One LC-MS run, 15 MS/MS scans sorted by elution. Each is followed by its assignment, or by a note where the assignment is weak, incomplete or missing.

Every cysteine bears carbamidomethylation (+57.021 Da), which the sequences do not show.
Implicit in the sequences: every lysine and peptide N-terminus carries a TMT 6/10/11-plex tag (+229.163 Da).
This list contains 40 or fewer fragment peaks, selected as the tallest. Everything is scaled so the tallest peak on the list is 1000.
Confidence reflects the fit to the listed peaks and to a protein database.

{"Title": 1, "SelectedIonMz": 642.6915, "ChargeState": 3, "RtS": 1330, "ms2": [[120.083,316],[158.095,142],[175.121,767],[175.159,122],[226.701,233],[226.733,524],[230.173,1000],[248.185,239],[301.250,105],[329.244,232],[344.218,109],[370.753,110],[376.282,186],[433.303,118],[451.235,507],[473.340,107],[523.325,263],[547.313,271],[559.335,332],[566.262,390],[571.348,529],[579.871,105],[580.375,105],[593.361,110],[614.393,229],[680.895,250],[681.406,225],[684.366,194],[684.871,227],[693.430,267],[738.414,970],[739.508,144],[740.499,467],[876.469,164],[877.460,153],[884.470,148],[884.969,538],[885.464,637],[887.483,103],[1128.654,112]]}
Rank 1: TLDKELSN(deam)DFER
Estimated probability: 98%
Also possible: n/a
Assigned peaks: 175.121 y(1); 451.235 y(3); 566.262 y(4); 684.366 y(9)(2+); 559.335 b(3); 523.325 b(5)(2+); 579.871 b(6)(2+); 680.895 b(8)(2+); 738.414 b(9)(2+); 876.469 b(11)(2+); 158.095 y(1)-NH3; 571.348 b(6)-NH3(2+); 120.083 Imm-F; 230.173 cleaved tag; 580.375 b(6)(2+) isotope; 681.406 b(8)(2+) isotope; 684.871 y(9)(2+) isotope

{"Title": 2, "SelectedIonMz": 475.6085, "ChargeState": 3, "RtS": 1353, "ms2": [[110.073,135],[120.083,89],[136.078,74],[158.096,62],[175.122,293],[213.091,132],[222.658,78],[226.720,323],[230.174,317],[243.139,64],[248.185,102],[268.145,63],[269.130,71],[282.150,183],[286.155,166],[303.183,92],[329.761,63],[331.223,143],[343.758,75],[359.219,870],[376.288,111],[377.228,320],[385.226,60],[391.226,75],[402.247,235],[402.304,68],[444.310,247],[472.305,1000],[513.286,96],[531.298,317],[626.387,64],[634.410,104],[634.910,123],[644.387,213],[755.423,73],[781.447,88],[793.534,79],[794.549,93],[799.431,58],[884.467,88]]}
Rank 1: EIPT(-h2o)ELEVQR
Estimated probability: 65%
Also possible: EIPTE(-h2o)LEVQR (25%)
The doubt is over which residue is modified.
Assigned peaks (best match): 175.122 y(1); 303.183 y(2); 531.298 y(4); 644.387 y(5); 359.219 b(1); 472.305 b(2); 781.447 b(5); 158.096 y(1)-NH3; 286.155 y(2)-NH3; 385.226 y(3)-NH3; 513.286 y(4)-H2O; 755.423 y(6)-H2O; 331.223 a(1); 444.310 a(2); 213.091 int T(-h2o)E; 243.139 int EL; 230.174 cleaved tag

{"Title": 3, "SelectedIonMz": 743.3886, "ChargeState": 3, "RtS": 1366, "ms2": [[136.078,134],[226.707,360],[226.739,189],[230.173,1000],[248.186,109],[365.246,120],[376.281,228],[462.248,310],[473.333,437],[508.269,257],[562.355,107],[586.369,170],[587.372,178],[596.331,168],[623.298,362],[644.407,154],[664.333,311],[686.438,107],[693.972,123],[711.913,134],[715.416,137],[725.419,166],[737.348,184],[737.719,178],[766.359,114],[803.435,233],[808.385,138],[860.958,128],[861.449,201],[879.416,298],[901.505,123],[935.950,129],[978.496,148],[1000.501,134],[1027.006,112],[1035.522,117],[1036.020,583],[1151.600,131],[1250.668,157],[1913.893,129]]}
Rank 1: YDDNAAVVIDQEGNPK + a sodium ion in place of a proton (+21.982 Da) (site open)
Estimated probability: 90%
Also possible: n/a
Assigned peaks: 376.281 y(1); 473.333 y(2); 587.372 y(3); 644.407 y(4); 462.248 y(6)(2+); 1151.600 y(8); 1250.668 y(9); 803.435 y(13)(2+); 860.958 y(14)(2+); 508.269 b(2); 623.298 b(3); 737.348 b(4); 808.385 b(5); 879.416 b(6); 978.496 b(7); 365.246 a(1); 737.719 parent-NH3(3+); 136.078 Imm-Y; 230.173 cleaved tag; 861.449 y(14)(2+) isotope

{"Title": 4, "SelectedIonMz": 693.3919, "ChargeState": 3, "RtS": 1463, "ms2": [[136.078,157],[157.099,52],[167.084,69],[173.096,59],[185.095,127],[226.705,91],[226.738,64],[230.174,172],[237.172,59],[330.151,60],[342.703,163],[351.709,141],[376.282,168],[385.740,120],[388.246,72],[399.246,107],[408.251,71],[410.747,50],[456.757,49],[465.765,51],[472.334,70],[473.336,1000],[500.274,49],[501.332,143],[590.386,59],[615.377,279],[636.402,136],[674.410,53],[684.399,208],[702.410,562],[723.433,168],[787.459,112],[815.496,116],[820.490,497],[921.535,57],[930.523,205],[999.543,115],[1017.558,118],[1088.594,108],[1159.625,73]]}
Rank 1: ITGGGSGGTVCVVGRNSLR isolated at M+2
Estimated probability: 80%
Also possible: none of these (20%)
Assigned peaks: 351.709 y(6)(2+); 501.332 b(3); 615.377 b(5); 702.410 b(6); 342.703 y(6)-H2O(2+); 684.399 b(6)-H2O; 473.336 a(3); 674.410 a(6); 157.099 int VG; 230.174 cleaved tag

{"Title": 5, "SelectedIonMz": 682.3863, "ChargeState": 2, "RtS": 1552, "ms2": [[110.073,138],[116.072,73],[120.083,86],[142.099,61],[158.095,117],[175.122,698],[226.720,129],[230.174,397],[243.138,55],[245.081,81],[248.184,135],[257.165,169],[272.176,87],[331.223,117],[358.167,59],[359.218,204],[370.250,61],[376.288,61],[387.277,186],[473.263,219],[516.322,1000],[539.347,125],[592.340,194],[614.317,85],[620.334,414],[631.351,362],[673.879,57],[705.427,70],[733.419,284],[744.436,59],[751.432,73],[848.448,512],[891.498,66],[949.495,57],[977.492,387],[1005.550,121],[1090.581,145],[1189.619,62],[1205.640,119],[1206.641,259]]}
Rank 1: ENFIN(deam)ELVR
Estimated probability: 99%
Also possible: n/a
Assigned peaks: 175.122 y(1); 387.277 y(3); 516.322 y(4); 631.351 y(5); 744.436 y(6); 891.498 y(7); 1005.550 y(8); 359.218 b(1); 473.263 b(2); 620.334 b(3); 733.419 b(4); 848.448 b(5); 977.492 b(6); 1090.581 b(7); 158.095 y(1)-NH3; 257.165 y(2)-NH3; 370.250 y(3)-NH3; 331.223 a(1); 592.340 a(3); 705.427 a(4); 949.495 a(6); 243.138 int EL; 245.081 int N(deam)E; 358.167 int IN(deam)E; 120.083 Imm-F; 230.174 cleaved tag

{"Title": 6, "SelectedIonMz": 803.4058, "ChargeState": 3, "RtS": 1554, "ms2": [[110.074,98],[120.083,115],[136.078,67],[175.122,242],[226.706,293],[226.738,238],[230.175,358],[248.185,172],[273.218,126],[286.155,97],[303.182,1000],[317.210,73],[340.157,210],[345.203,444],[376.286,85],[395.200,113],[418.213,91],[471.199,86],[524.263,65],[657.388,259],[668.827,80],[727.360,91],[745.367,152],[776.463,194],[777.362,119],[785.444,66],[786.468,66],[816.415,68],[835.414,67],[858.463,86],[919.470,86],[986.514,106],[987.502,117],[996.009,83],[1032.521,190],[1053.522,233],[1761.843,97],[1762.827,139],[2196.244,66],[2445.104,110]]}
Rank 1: DPESSIQFVENRPFN(deam)DQR
Estimated probability: 95%
Also possible: n/a
Assigned peaks: 175.122 y(1); 303.182 y(2); 418.213 y(3); 777.362 y(6); 524.263 y(8)(2+); 919.470 y(15)(2+); 1032.521 y(17)(2+); 345.203 b(1); 745.367 b(5); 858.463 b(6); 986.514 b(7); 816.415 b(12)(2+); 996.009 b(15)(2+); 1053.522 b(16)(2+); 286.155 y(2)-NH3; 727.360 b(5)-H2O; 987.502 b(15)-NH3(2+); 317.210 a(1); 120.083 Imm-F; 230.175 cleaved tag

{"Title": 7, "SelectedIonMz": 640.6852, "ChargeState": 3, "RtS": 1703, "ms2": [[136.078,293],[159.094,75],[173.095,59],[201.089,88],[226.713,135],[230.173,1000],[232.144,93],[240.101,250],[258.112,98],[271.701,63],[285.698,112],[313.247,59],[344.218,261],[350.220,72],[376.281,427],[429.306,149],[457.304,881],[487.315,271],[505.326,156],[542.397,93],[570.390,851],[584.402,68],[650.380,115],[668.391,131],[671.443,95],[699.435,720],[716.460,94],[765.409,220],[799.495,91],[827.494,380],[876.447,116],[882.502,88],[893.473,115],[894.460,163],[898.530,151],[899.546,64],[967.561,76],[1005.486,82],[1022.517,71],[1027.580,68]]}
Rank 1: none found

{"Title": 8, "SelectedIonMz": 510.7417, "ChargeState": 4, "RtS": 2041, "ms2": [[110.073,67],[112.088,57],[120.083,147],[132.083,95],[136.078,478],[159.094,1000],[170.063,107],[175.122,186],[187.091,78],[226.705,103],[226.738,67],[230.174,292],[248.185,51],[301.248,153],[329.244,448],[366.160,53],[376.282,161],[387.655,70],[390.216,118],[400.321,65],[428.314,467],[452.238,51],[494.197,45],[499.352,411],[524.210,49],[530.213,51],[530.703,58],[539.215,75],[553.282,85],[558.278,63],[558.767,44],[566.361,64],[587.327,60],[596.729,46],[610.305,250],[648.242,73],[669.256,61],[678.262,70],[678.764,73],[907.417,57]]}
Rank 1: VVAWYDNEWGYSQR plus a calcium ion in place of two protons (+37.947 Da), site not determined
Estimated probability: 90%
Also possible: n/a
Assigned peaks: 175.122 y(1); 390.216 y(3); 553.282 y(4); 610.305 y(5); 539.215 y(8)(2+); 596.729 y(9)(2+); 678.262 y(10)(2+); 329.244 b(1); 428.314 b(2); 499.352 b(3); 530.213 y(8)-H2O(2+); 530.703 y(8)-NH3(2+); 669.256 y(10)-H2O(2+); 301.248 a(1); 400.321 a(2); 112.088 Imm-R-NH3; 136.078 Imm-Y; 159.094 Imm-W; 230.174 cleaved tag; 678.764 y(10)(2+) isotope

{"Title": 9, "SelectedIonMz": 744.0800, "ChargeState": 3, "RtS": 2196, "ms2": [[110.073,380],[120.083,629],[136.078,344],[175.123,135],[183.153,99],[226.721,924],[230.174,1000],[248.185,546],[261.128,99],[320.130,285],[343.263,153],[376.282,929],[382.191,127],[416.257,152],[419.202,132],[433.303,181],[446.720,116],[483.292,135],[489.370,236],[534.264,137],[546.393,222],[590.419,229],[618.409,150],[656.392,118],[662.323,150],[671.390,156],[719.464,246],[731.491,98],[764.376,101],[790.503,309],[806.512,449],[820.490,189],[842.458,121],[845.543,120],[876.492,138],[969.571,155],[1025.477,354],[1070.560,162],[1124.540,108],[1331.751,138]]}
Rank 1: SGCQTFDVNSLAETLK isolated at M+2
Estimated probability: 85%
Also possible: none of these (15%)
Assigned peaks: 376.282 y(1); 489.370 y(2); 590.419 y(3); 719.464 y(4); 790.503 y(5); 534.264 b(3); 662.323 b(4); 1025.477 b(7); 1124.540 b(8); 120.083 Imm-F; 230.174 cleaved tag

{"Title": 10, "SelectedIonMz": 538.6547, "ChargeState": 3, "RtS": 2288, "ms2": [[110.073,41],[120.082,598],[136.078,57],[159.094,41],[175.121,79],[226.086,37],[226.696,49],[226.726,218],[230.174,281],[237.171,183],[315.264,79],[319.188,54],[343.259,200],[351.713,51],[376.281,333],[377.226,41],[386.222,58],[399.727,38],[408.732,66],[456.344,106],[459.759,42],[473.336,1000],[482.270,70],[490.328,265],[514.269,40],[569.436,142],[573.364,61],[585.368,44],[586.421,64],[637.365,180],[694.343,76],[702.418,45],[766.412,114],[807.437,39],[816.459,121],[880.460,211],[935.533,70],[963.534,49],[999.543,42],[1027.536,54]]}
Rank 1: IFM(ox)ENFLPK isolated at M+1
Estimated probability: 99%
Also possible: n/a
Assigned peaks: 376.281 y(1); 473.336 y(2); 237.171 y(2)(2+); 586.421 y(3); 343.259 b(1); 490.328 b(2); 637.365 b(3); 766.412 b(4); 880.460 b(5); 1027.536 b(6); 573.364 b(3)-CH4SO; 702.418 b(4)-CH4SO; 816.459 b(5)-CH4SO; 963.534 b(6)-CH4SO; 315.264 a(1); 999.543 a(6); 120.082 Imm-F; 230.174 cleaved tag

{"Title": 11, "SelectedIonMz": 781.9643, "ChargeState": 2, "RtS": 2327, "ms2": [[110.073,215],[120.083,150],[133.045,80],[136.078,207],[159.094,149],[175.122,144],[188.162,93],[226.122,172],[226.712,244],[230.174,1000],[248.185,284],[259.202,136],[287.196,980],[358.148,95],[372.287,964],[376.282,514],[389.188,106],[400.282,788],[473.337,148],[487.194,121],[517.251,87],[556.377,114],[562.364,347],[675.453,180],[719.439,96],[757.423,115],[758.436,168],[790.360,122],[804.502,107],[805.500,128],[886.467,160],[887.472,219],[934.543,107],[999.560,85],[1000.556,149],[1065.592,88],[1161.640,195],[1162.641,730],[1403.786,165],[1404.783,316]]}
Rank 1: GIPMEELWK isolated at M+2
Estimated probability: 99%
Also possible: n/a
Assigned peaks: 376.282 y(1); 562.364 y(2); 675.453 y(3); 804.502 y(4); 1161.640 y(7); 287.196 b(1); 400.282 b(2); 757.423 b(5); 886.467 b(6); 999.560 b(7); 259.202 a(1); 372.287 a(2); 358.148 int PME; 487.194 int PMEE; 159.094 Imm-W; 230.174 cleaved tag; 758.436 b(5) isotope; 805.500 y(4) isotope; 887.472 b(6) isotope; 1000.556 b(7) isotope; 1162.641 y(7) isotope

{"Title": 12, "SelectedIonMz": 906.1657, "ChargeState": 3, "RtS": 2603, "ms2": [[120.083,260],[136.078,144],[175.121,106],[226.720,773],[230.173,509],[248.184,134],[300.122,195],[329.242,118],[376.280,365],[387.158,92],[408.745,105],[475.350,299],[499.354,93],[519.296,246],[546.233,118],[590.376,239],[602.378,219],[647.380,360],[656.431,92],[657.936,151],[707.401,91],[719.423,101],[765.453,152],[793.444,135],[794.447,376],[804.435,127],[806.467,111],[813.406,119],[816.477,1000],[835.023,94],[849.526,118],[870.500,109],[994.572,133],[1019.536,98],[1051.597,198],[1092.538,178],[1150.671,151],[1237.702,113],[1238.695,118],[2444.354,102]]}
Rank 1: AAFQFISGVSPSDYTVPEDVK isolated at M+1
Estimated probability: 99%
Also possible: n/a
Assigned peaks: 376.280 y(1); 475.350 y(2); 590.376 y(3); 719.423 y(4); 816.477 y(5); 408.745 y(5)(2+); 647.380 b(4); 794.447 b(5); 994.572 b(7); 1051.597 b(8); 1150.671 b(9); 1237.702 b(10); 300.122 int PSD; 387.158 int SPSD; 120.083 Imm-F; 136.078 Imm-Y; 230.173 cleaved tag; 1238.695 b(10) isotope

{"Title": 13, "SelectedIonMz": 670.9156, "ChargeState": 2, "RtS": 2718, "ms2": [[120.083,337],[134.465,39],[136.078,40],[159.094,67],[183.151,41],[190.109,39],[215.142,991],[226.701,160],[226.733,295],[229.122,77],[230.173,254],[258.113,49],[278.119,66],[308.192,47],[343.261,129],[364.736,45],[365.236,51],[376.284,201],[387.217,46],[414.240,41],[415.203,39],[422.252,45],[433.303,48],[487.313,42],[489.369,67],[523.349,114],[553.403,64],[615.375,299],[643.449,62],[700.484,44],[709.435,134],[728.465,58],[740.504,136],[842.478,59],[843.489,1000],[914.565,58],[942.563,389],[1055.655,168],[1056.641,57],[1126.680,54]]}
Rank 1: LGSQLDVLAPV
Estimated probability: 99%
Also possible: n/a
Assigned peaks: 215.142 y(2); 343.261 b(1); 487.313 b(3); 615.375 b(4); 728.465 b(5); 843.489 b(6); 942.563 b(7); 1055.655 b(8); 1126.680 b(9); 914.565 a(7); 229.122 int LD; 230.173 cleaved tag; 1056.641 b(8) isotope

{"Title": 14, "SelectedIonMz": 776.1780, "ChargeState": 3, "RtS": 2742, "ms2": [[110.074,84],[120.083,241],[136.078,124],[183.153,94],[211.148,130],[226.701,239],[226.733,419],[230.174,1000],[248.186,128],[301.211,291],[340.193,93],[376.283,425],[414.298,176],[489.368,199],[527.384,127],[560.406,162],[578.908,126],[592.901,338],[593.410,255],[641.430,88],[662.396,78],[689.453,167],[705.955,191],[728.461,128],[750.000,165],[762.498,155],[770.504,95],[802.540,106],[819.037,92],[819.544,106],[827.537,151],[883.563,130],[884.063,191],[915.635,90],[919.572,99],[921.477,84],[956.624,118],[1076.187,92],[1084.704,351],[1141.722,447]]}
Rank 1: AILNSVKPELLQ(deam)ALK isolated at M+1
Estimated probability: 90%
Also possible: n/a
Assigned peaks: 376.283 y(1); 489.368 y(2); 560.406 y(3); 689.453 y(4); 802.540 y(5); 915.635 y(6); 1141.722 y(8); 750.000 y(9)(2+); 956.624 y(13)(2+); 301.211 b(1); 414.298 b(2); 527.384 b(3); 641.430 b(4); 728.461 b(5); 827.537 b(6); 592.901 b(7)(2+); 705.955 b(9)(2+); 762.498 b(10)(2+); 819.037 b(11)(2+); 883.563 b(12)(2+); 340.193 int PEL; 230.174 cleaved tag; 593.410 b(7)(2+) isotope; 819.544 b(11)(2+) isotope; 884.063 b(12)(2+) isotope

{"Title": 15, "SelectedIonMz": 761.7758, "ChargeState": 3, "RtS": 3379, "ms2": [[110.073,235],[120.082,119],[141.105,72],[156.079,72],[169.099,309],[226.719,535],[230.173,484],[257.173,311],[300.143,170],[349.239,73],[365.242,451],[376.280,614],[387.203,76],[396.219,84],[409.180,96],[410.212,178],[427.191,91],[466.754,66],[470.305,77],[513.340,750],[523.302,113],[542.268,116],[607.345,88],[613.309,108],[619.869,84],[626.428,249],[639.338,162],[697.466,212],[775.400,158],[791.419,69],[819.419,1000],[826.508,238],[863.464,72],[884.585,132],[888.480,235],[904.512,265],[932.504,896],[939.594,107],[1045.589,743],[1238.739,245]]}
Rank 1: Q(-nh3)LSDYIIPAMLEALHK
Estimated probability: 70%
Also possible: none of these (30%)
Assigned peaks: 376.280 y(1); 513.340 y(2); 257.173 y(2)(2+); 626.428 y(3); 697.466 y(4); 349.239 y(4)(2+); 826.508 y(5); 939.594 y(6); 470.305 y(6)(2+); 1238.739 y(9); 619.869 y(9)(2+); 819.419 b(5); 932.504 b(6); 1045.589 b(7); 791.419 a(5); 904.512 a(6); 141.105 int PA-CO; 169.099 int PA; 300.143 int PAM; 542.268 int PAMLE; 613.309 int PAMLEA; 110.073 Imm-H; 230.173 cleaved tag

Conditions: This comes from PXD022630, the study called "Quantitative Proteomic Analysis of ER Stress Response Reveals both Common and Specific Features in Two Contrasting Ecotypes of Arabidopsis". In terms of species, the sample is from Arabidopsis thaliana. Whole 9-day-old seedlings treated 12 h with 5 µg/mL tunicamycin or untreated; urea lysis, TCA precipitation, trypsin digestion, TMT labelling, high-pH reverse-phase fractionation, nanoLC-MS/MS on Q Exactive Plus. The sample: material: whole seedlings. Digestion was done with trypsin. Precursor fragmentation: HCD.